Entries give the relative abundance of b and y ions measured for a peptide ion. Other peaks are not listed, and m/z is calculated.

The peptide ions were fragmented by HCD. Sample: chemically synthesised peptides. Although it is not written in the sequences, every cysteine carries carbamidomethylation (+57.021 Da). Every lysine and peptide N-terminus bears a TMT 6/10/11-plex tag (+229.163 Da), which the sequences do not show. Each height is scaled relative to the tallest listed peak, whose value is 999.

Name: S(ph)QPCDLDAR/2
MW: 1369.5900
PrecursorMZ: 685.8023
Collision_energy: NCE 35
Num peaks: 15
175.119 110 y1
246.156 999 y2
361.183 20 y3
397.169 100 b1
423.692 10 y7(2+)
474.267 170 y4
525.227 40 b2
589.294 20 y5
749.325 10 y6
782.311 10 b4
846.377 150 y7
897.338 70 b5
974.436 40 y8
1010.422 20 b6
1125.448 90 b7

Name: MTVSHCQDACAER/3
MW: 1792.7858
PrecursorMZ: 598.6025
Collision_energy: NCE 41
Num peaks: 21
175.119 400 y1
304.162 50 y2
361.211 210 b1
375.199 100 y3
393.212 110 b5(2+)
462.258 519 b2
473.228 70 b6(2+)
535.229 140 y4
537.257 40 b7(2+)
561.327 529 b3
573.724 50 y9(2+)
594.771 190 b8(2+)
606.266 539 y5
617.240 10 y10(2+)
648.359 999 b4
721.293 280 y6
785.418 90 b5
849.352 240 y7
1009.383 290 y8
1146.442 30 y9
1233.474 30 y10

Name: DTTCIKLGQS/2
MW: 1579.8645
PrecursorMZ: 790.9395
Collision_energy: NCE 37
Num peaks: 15
345.197 529 b1
446.245 190 b2
547.292 210 b3
589.336 999 b6(2+)
645.878 539 b7(2+)
674.389 370 b8(2+)
707.323 689 b4
738.418 579 b9(2+)
761.472 480 y5
820.407 519 b5
874.556 160 y6
1034.587 220 y7
1135.634 300 y8
1177.665 50 b6
1236.682 270 y9

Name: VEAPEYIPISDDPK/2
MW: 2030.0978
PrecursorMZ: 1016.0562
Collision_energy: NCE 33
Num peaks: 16
329.239 80 b1
376.276 50 y1
458.281 220 b2
473.328 999 y2
529.318 220 b3
588.355 60 y3
755.414 110 b5
790.414 40 y5
918.477 250 b6
1000.551 170 y7
1031.561 220 b7
1113.635 20 y8
1241.698 20 b9
1443.757 20 b11
1502.794 40 y11
1558.784 80 b12

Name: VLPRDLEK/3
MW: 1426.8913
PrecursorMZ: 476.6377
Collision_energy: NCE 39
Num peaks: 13
329.239 472 b1
348.242 218 b4(2+)
376.276 654 y1
405.755 509 b5(2+)
442.323 999 b2
462.297 36 b6(2+)
493.795 200 y6(2+)
505.318 672 y2
526.819 145 b7(2+)
539.375 18 b3
550.337 272 y7(2+)
618.402 363 y3
733.429 272 y4

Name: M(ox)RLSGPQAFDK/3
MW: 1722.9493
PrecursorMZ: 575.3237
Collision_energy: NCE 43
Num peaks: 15
267.157 20 b2(2+)
319.689 20 y3(2+)
376.276 999 y1
377.206 20 b1
467.763 50 y6(2+)
491.303 470 y2
508.281 30 b7(2+)
638.371 340 y3
674.383 150 y10(2+)
709.408 579 y4
837.467 50 y5
934.520 70 y6
991.541 40 y7
1078.573 30 y8
1191.657 20 y9

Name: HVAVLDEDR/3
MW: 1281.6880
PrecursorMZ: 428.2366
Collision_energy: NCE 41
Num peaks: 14
175.119 310 y1
184.118 90 b1(2+)
233.652 80 b2(2+)
269.171 50 b3(2+)
290.146 170 y2
367.229 999 b1
419.188 210 y3
466.298 330 b2
534.215 160 y4
537.335 270 b3
636.403 20 b4
647.299 150 y5
746.368 50 y6
817.405 20 y7

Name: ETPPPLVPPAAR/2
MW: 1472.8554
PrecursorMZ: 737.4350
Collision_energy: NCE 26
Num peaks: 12
175.119 100 y1
359.213 330 b1
459.282 110 y9(2+)
460.260 909 b2
507.808 260 y10(2+)
511.299 340 y5
558.332 40 y11(2+)
820.504 50 y8
917.557 110 y9
963.571 440 b7
1014.609 999 y10
1115.657 380 y11

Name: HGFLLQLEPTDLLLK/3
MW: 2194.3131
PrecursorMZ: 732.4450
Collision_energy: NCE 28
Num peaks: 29
342.705 90 b4(2+)
367.229 30 b1
376.276 410 y1
399.247 110 b5(2+)
424.251 10 b2
463.276 999 b6(2+)
489.360 609 y2
514.831 619 y7(2+)
519.819 430 b7(2+)
571.319 50 b3
579.353 30 y8(2+)
584.340 539 b8(2+)
602.444 300 y3
632.866 20 b9(2+)
683.390 20 b10(2+)
684.403 120 b4
715.528 90 y4
740.904 250 b11(2+)
797.487 230 b5
830.555 60 y5
853.988 60 b13(2+)
910.530 10 b14(2+)
925.546 100 b6
931.603 30 y6
1028.655 400 y7
1038.630 60 b7
1157.698 50 y8
1167.672 230 b8
1270.782 20 y9

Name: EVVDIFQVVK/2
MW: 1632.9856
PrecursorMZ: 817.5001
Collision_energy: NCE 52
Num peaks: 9
359.213 999 b1
376.276 180 y1
458.281 330 b2
475.344 70 y2
557.350 110 b3
574.413 20 y3
672.377 639 b4
785.461 60 b5
932.529 20 b6

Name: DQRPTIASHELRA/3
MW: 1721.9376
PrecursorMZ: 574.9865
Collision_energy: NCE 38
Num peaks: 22
246.156 38 y2
313.174 75 y5(2+)
315.182 226 b3(2+)
345.197 999 b1
356.690 19 y6(2+)
359.240 434 y3
392.209 57 y7(2+)
473.256 75 b2
488.283 75 y4
506.293 57 b7(2+)
547.801 38 y10(2+)
549.809 339 b8(2+)
618.338 283 b9(2+)
625.342 94 y5
682.860 320 b10(2+)
689.881 547 y12(2+)
712.374 245 y6
739.402 94 b11(2+)
783.411 396 y7
896.495 75 y8
997.543 38 y9
1094.595 226 y10

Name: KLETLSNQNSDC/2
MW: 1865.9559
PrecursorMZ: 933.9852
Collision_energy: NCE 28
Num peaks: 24
179.048 80 y1
294.075 80 y2
381.107 40 y3
495.150 70 y4
565.863 50 b6(2+)
587.428 90 b1
622.884 90 b7(2+)
623.209 50 y5
686.914 290 b8(2+)
700.512 50 b2
737.252 40 y6
743.935 460 b9(2+)
787.451 350 b10(2+)
824.284 60 y7
829.555 130 b3
844.965 999 b11(2+)
930.602 90 b4
937.368 20 y8
1038.416 20 y9
1043.687 140 b5
1130.719 80 b6
1244.761 80 b7
1372.820 50 b8
1486.863 30 b9

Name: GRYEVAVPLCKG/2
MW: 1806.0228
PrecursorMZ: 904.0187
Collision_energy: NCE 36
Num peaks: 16
433.297 130 y2
443.293 110 b2
593.328 170 y3
706.412 70 y4
735.399 150 b4
803.465 999 y5
834.467 70 b5
866.503 140 b11(2+)
902.533 90 y6
905.504 230 b6
973.570 130 y7
1004.573 330 b7
1072.639 80 y8
1214.709 50 b9
1364.745 50 y10
1374.740 50 b10